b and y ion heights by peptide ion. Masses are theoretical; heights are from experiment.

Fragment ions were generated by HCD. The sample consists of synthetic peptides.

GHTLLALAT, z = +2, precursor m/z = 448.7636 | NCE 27
120.066	559	y1
191.103	320	y2
195.088	210	b2
296.135	80	b3
297.174	30	b6^2
304.187	10	y3
353.716	70	b7^2
409.219	70	b4
522.303	140	b5
593.341	999	b6
706.425	759	b7
777.462	210	b8

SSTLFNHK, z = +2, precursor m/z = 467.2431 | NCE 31
147.113	150	y1
175.071	320	b2
273.145	20	y4^2
276.119	100	b3
284.172	310	y2
329.687	130	y5^2
380.211	280	y6^2
389.203	20	b4
398.215	280	y3
423.727	200	y7^2
545.283	999	y4
658.367	649	y5
759.415	559	y6
846.447	80	y7

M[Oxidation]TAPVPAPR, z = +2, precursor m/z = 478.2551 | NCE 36
175.119	30	y1
220.634	40	y4^2
249.090	529	b2
272.172	80	y2
318.695	20	y6^2
320.127	80	b3
343.209	20	y3
440.262	579	y4
539.330	70	y5
636.383	999	y6
707.420	220	y7
808.468	60	y8

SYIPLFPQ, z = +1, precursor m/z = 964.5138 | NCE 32
147.076	70	y1
244.129	999	y2
251.103	100	b2
364.187	70	b3
391.198	210	y3
461.239	90	b4
574.324	40	b5
601.334	220	y5
721.392	60	b6

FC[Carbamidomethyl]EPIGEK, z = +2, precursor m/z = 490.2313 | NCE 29
147.113	170	y1
272.160	20	y5^2
276.155	30	y2
308.106	420	b2
333.177	330	y3
416.697	160	y7^2
437.149	100	b3
446.261	80	y4
534.202	30	b4
543.314	999	y5
672.356	769	y6
832.387	749	y7

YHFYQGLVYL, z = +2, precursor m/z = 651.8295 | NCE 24
132.102	50	y1
295.165	639	y2
301.130	10	b2
394.234	40	y3
448.198	20	b3
455.216	80	b7^2
504.751	120	b8^2
586.282	40	b9^2
611.261	20	b4
739.320	40	b5
796.341	50	b6
909.425	340	b7
1008.494	999	b8
1171.557	110	b9

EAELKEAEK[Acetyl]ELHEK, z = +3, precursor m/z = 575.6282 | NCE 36
147.113	270	y1
201.087	310	b2
207.111	50	y3^2
263.653	30	y4^2
276.155	410	y2
330.130	120	b3
413.214	999	y3
477.748	30	y7^2
513.267	40	y8^2
526.298	649	y4
571.309	110	b5
577.788	130	y9^2
641.836	659	y10^2
655.341	739	y5
698.378	280	y11^2
700.351	40	b6
762.899	110	y12^2
771.388	40	b7
798.417	100	y13^2
825.446	629	y6
900.431	90	b8
954.489	280	y7
1025.526	440	y8
1154.569	539	y9
1282.664	50	y10

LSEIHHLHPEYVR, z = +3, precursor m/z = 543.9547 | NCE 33
175.119	150	y1
201.123	170	b2
274.187	30	y2
330.166	130	b3
332.177	649	y5^2
400.706	130	y6^2
437.251	220	y3
443.250	10	b4
457.248	40	y7^2
484.259	60	b8^2
525.778	460	y8^2
566.293	180	y4
580.309	70	b5
594.307	589	y9^2
597.307	10	b10^2
650.849	200	y10^2
663.346	999	y5
715.370	200	y11^2
717.368	180	b6
728.373	10	b12^2
758.886	599	y12^2
800.405	420	y6
830.452	90	b7
913.489	280	y7
967.511	40	b8
1050.548	200	y8
1187.607	20	y9

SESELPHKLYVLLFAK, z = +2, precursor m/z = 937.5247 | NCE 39
147.113	529	y1
217.082	999	b2
218.150	579	y2
304.114	290	b3
365.218	380	y3
433.157	260	b4
478.302	120	y4
591.386	90	y5
780.352	70	b7
853.518	80	y7
908.447	160	b8
1021.531	120	b9
1184.595	80	b10
1283.663	120	b11

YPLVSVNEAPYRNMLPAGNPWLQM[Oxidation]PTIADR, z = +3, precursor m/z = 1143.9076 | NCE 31
175.119	684	y1
261.123	876	b2
290.146	68	y2
361.183	164	y3
374.207	931	b3
473.276	506	b4
474.267	164	y4
560.308	233	b5
575.315	55	y5
659.376	82	b6
672.367	999	y6
752.383	137	b13^2
773.419	55	b7
793.393	55	y14^2
817.903	192	b14^2
819.403	205	y7
841.920	164	y15^2
874.445	96	b15^2
902.462	82	b8
947.461	356	y8
973.499	82	b9
1044.023	110	b19^2
1060.546	287	y9
1185.589	55	b21^2
1229.112	205	y21^2
1233.615	219	b11
1246.625	137	y10
1264.630	205	y22^2
1343.678	315	y11
1386.173	233	y24^2
1389.716	82	b12
1435.707	137	y25^2
1457.721	68	y12
1479.224	410	y26^2
1528.758	192	y27^2
1585.300	68	y28^2
1585.779	233	y14
1634.800	123	b14
1682.832	192	y15
1747.884	164	b15

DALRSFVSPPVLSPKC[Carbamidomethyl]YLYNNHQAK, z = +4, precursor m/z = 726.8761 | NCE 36
147.113	470	y1
187.071	150	b2
218.150	130	y2
300.155	60	b3
345.682	30	b6^2
346.208	100	y3
395.216	40	b7^2
437.712	40	y7^2
438.732	120	b8^2
456.257	100	b4
483.267	140	y4
487.259	200	b9^2
535.785	90	b10^2
543.289	40	b5
585.319	40	b11^2
597.310	130	y5
644.665	80	y16^3
655.801	50	y10^2
677.016	250	y17^3
677.696	180	b18^3
690.357	460	b6
711.353	200	y6
719.848	60	y11^2
768.375	300	y12^2
789.425	370	b7
811.891	190	y13^2
868.433	140	y14^2
874.417	260	y7
876.457	999	b8
917.967	100	y15^2
959.498	110	b17^2
966.493	400	y16^2
987.501	100	y8
1015.020	90	y17^2
1016.040	90	b18^2
1058.536	60	y18^2
1150.564	70	y9
1169.631	70	b11

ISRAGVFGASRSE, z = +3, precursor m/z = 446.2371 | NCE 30
148.060	20	y1
235.092	20	y2
275.135	20	y5^2
303.646	10	y6^2
357.224	20	b3
377.180	80	y7^2
391.194	30	y3
478.226	330	y4
485.283	140	b5
549.263	260	y5
568.794	40	y11^2
584.352	619	b6
606.284	999	y6
612.310	390	y12^2
731.420	70	b7
753.353	150	y7
788.441	60	b8